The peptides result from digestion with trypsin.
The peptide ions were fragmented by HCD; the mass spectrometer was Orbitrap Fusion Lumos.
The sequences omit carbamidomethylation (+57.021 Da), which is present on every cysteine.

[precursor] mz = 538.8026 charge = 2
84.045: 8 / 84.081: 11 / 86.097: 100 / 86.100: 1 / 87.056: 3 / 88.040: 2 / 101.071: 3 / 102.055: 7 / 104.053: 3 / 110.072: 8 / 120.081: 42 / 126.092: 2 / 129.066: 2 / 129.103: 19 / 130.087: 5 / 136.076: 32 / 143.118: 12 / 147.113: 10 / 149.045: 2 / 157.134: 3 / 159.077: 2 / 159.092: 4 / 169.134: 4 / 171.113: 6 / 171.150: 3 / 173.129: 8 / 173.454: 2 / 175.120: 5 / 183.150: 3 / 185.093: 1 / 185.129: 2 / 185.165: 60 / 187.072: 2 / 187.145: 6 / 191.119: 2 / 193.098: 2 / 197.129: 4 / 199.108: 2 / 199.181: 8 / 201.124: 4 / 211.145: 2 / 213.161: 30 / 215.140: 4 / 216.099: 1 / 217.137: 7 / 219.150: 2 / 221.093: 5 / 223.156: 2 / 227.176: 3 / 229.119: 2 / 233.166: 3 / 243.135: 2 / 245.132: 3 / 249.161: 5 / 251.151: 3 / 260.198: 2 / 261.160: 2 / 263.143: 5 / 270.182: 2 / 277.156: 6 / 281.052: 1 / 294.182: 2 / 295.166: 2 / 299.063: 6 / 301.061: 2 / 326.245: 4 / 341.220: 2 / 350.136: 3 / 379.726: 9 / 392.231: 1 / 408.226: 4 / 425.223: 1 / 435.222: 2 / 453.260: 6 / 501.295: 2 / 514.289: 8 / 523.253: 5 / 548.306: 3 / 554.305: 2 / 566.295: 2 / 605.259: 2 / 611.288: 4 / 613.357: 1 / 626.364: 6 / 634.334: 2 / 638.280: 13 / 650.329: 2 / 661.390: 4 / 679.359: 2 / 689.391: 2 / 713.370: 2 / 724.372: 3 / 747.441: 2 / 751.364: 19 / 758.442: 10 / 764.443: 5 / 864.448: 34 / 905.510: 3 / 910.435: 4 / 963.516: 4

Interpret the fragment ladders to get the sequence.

Precursor: m/z 538.8026; charge: 2+; neutral mass: 1075.591 Da.

y ladder, starting at 19.018 for water plus a proton, read from the C-terminus:
y1 147.113: +128.095 = K
y2 294.182: +147.069 = F
y3 408.226: +114.044 = N
y4 523.253: +115.027 = D
y5 638.280: +115.027 = D
y6 751.364: +113.084 = L/I
y7 864.448: +113.084 = L/I
y8 963.516: +99.068 = V
Gap between the last y ion and the whole peptide (MH+): 113.08 = L/I

b-ion series, N-terminus onward, starting at 1.007 (a proton):
b2 213.161: +212.154 = a mass that would fit L/I + V
b3 326.245: +113.084 = L/I

The peptide in the match is IVILDDNFK, at 1075.591 Da by calculation. These steps cannot tell L from I.

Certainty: firm, 99%
Assigned peaks:
- 86.097: imm L/I
- 185.165: a2
- 120.081: imm F
- 864.448: y7
- 213.161: b2
- 129.103: y1-18
- 751.364: y6
- 638.280: y5
- 84.081: imm K-17
- 147.113: y1
- 199.181: IL-28 internal
- 277.156: y2-17
- 130.087: y1-17
- 523.253: y4
- 326.245: b3
- 201.124: LD-28 internal
- 963.516: y8
- 408.226: y3
- 227.176: IL internal
- 87.056: imm N
- 294.182: y2
- 88.040: imm D
- 229.119: LD internal